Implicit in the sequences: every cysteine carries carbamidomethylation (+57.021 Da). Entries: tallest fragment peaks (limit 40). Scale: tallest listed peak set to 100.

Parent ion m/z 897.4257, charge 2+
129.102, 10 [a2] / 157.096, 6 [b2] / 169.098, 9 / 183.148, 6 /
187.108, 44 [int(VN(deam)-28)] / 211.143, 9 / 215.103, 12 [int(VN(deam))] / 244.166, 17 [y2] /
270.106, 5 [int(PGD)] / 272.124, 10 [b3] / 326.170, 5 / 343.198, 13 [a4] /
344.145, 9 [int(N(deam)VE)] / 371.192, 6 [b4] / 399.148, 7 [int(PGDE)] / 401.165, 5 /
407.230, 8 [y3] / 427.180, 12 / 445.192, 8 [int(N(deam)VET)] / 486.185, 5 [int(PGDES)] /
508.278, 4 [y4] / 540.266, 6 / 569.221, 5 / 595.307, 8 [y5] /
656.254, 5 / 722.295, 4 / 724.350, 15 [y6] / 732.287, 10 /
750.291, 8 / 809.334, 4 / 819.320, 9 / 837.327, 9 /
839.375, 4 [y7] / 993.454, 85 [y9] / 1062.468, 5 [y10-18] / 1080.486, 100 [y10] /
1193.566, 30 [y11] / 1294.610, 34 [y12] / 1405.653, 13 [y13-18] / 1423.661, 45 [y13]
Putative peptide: GVN(deam)VETISPGDESTYPK (confidence 98%)
Modified residues: deamidation on N3
Theoretical neutral mass: 1792.8367 Da
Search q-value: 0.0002

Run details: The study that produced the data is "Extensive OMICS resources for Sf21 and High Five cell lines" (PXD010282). The study's record names Spodoptera frugiperda and Trichoplusia ni. Sample conditions: strain: High Five; material: cells; extract: tryptic peptides, high pH reversed-phase prefractionated; method: MaxQuant Andromeda peak list, HCD FTMS. enzyme=trypsin. Fragment peaks have been charge-reduced to 1+ wherever their charge could be determined.